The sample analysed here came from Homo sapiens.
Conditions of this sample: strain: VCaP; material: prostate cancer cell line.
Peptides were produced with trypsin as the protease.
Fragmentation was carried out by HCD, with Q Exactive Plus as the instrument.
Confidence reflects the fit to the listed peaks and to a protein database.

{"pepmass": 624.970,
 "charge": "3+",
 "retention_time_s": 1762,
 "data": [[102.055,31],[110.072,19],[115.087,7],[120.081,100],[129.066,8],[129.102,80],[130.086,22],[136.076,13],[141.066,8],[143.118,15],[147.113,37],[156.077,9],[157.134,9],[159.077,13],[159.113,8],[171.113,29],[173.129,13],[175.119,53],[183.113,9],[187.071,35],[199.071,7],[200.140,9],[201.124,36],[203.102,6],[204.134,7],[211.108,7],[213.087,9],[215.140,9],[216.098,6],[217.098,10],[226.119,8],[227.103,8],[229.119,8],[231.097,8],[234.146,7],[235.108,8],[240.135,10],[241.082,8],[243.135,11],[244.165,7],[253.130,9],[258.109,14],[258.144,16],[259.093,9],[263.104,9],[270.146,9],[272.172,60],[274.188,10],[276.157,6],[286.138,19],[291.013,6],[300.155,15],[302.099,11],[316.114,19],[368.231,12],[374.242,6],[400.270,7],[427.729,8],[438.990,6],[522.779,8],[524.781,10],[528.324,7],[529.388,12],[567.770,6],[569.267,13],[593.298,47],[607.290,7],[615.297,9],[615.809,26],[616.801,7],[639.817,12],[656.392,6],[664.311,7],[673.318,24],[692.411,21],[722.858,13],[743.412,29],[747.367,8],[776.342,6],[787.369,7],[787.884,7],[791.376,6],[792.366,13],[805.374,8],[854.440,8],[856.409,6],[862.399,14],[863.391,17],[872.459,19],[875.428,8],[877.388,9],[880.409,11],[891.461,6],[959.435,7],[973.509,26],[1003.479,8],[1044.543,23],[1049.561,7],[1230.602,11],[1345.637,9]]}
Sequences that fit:
- LGEEVN[Deamidated]GEATESQQKPR | 99%
Bonds covered: 15 of 16 | Protein: Exonuclease 3'-5' domain-containing protein 2 (EXD2, Q9NVH0) | Organism: Homo sapiens | Order not shown by the fragments: G7-E8
Interpreted peaks: 272.172 y2, 175.119 y1, 102.055 immonium E, 743.412 y6, 171.113 b2, 973.509 y8, 615.809 y11 2+, 673.318 y12 2+, 1044.543 y9, 872.459 y7, 316.114 int. GEE, 143.118 a2, 300.155 b3, 258.109 int. GEA, 792.366 b15-H2O 2+, 722.858 y13 2+, 1230.602 y11, 880.409 y16 2+, 302.099 int. N[Deamidated]GE, 1345.637 y12, 854.440 y7-H2O, 427.729 y7-H2O 2+, 522.779 y9 2+, 664.311 y12-H2O 2+, 787.369 y14 2+, 400.270 y3, 528.324 y4, 607.290 y11-NH3 2+, 656.392 y5